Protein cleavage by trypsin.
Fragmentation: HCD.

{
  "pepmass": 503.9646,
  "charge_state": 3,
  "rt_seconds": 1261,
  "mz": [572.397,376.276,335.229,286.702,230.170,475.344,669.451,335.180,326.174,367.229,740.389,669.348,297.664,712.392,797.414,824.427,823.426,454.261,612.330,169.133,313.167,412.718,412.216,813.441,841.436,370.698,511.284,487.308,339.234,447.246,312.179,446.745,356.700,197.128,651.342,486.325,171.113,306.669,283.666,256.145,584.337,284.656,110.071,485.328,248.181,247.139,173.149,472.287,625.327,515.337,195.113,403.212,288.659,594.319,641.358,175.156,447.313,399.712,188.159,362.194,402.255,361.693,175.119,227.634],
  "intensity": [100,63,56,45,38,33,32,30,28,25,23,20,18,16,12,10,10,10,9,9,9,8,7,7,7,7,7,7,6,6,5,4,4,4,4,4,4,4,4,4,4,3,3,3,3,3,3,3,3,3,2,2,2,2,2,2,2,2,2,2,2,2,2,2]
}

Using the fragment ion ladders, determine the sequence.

The precursor m/z of 503.9646 at charge 3+ translates to a neutral mass of 1508.872 Da.

The y series is read from the C-terminus and starts from water plus a proton (19.018):
y1 376.276: +357.258 = K(+229.16)
y2 475.344: +99.068 = V
y3 572.397: +97.053 = P
y4 669.451: +97.054 = P
What remains between the final y ion and the whole peptide (MH+)? 840.43 = a gap of unknown composition

With a proton (1.007) as the starting point, the b ladder from the N-terminus reads:
b1 367.229: +366.222 = H with the terminal +229.16
b2 454.261: +87.032 = S
b3 511.284: +57.023 = G
b4 612.330: +101.046 = T
b5 669.348: +57.018 = G
b6 740.389: +71.041 = A
b7 841.436: +101.047 = T

Matched peptide: [TMT6plex]-HSGTGATPPVK[TMT6plex]. Calculated mass: 1508.872 Da.

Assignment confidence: 99%
Identified fragments: 110.071 = imm. H; 169.133 = int(PV-CO); 195.113 = int(PP); 197.128 = int(PV); 227.634 = b2++; 230.170 = tag ion; 247.139 = b3-H2O++; 256.145 = b3++; 286.702 = y3++; 297.664 = b4-H2O++; 306.669 = b4++; 326.174 = b5-H2O++; 335.180 = b5++; 335.229 = y4++; 339.234 = a1; 361.693 = b6-H2O++; 367.229 = b1; 370.698 = b6++; 376.276 = y1; 412.216 = b7-H2O++; 412.718 = b7-H2O++ isotope; 454.261 = b2; 475.344 = y2; 511.284 = b3; 572.397 = y3; 584.337 = a4; 594.319 = b4-H2O; 612.330 = b4; 641.358 = a5; 651.342 = b5-H2O; 669.348 = b5; 669.451 = y4; 712.392 = a6; 740.389 = b6; 813.441 = a7; 823.426 = b7-H2O; 841.436 = b7